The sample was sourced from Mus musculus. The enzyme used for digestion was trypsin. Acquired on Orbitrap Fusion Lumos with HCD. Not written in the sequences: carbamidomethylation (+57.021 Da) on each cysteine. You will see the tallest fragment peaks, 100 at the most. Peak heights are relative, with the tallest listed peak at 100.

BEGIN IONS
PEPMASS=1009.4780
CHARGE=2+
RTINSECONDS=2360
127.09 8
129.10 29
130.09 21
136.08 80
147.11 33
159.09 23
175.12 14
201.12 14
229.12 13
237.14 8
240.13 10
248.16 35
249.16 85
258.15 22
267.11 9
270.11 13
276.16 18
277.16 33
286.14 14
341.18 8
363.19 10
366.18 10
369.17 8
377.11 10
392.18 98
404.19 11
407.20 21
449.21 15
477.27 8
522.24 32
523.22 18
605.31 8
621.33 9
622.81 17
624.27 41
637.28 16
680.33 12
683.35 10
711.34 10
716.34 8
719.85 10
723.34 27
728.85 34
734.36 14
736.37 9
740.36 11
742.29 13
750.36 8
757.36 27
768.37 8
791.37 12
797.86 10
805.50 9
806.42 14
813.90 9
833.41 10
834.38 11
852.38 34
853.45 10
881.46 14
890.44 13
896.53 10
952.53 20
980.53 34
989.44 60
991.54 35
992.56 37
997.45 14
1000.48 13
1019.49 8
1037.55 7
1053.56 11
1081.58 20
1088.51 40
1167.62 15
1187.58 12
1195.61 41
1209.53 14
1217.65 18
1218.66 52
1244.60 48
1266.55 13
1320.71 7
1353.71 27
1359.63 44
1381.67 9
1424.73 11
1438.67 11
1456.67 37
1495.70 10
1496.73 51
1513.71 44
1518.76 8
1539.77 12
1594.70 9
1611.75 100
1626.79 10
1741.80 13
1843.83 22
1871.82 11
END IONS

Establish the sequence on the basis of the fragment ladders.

The precursor has m/z 1009.4780 and charge 2+, which gives a neutral mass of 2016.941 Da.

y ladder as read from the C-terminus, with water plus a proton (19.018) as the base:
y1 147.11: +128.09 = K
y2 248.16: +101.05 = T
y3 363.19: +115.03 = D
y4 523.22: +160.03 = C(+57.02)
y5 624.27: +101.05 = T
y6 723.34: +99.07 = V
y7 852.38: +129.04 = E
y8 989.44: +137.06 = H
y9 1088.51: +99.07 = V
y10 1187.58: +99.07 = V
y11 1244.60: +57.02 = G
y12 1359.63: +115.03 = a gap consistent with D
y13 1456.67: +97.04 = P
y14 1513.71: +57.04 = G
y15 1626.79: +113.08 = L/I
y16 1741.80: +115.01 = D
MH+ exceeds the last y ion by 276.15, corresponding to a gap that could be L/I + Y

b series, read from the N-terminus, beginning at a proton (1.007):
b2 277.16: +276.15 = a gap that could be L/I + Y
b3 392.18: +115.02 = D

Putting the steps together: [276.15 Da]DLGP[115.03 Da]GVVHEVTCDTK. This is not a full sequence. Any L could be I.

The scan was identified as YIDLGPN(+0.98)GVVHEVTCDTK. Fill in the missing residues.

YI weighs 276.147, for the gap of 276.15.
N(+0.98) weighs 115.027, for the gap of 115.03.
Total: 2016.946 Da calculated, 2016.941 Da from the precursor.

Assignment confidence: 99%
Annotation: 129.10 [y1-H2O] | 130.09 [y1-NH3] | 136.08 [immonium Y] | 147.11 [y1] | 201.12 [int(VT)] | 229.12 [int(ID)] | 237.14 [int(VH)] | 248.16 [y2] | 249.16 [a2] | 267.11 [int(HE)] | 270.11 [int(GPN(+0.98))] | 277.16 [b2] | 286.14 [int(DLG)] | 363.19 [y3] | 366.18 [int(VHE)] | 377.11 [int(TCD)] | 392.18 [b3] | 523.22 [y4] | 605.31 [int(PN(+0.98)GVVH)] | 622.81 [y11^2] | 624.27 [y5] | 719.85 [y13-H2O^2] | 723.34 [y6] | 728.85 [y13^2] | 757.36 [y14^2] | 813.90 [y15^2] | 834.38 [y7-H2O] | 852.38 [y7] | 989.44 [y8] | 1000.48 [p-H2O^2] | 1088.51 [y9] | 1187.58 [y10] | 1244.60 [y11] | 1359.63 [y12] | 1438.67 [y13-H2O] | 1456.67 [y13] | 1495.70 [y14-H2O] | 1513.71 [y14] | 1626.79 [y15] | 1741.80 [y16]